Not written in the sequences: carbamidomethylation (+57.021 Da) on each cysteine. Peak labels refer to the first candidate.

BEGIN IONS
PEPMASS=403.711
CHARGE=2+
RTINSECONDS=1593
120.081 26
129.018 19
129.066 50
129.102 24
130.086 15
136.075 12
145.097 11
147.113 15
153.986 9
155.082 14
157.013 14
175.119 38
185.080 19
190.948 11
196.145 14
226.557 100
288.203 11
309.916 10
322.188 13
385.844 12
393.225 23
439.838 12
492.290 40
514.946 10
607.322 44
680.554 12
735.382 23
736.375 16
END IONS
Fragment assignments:
- 175.119: y1+ +R
- 393.225: y3+ +FA
- 492.290: y4+ +V
- 607.322: y5+ +D
- 735.382: y7+ +GA
- 129.066: b2+ +AG
- 120.081: imm F
Ranked matches: {"AGADVFAR": "confident, 98%"}
Calculated monoisotopic mass: 805.4083 Da
Precursor neutral mass: 805.407 Da
Order taken from the database: F6-A7

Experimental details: The sample derives from Fomitopsis pinicola. Protease used: trypsin. Recorded on Orbitrap Exploris 480.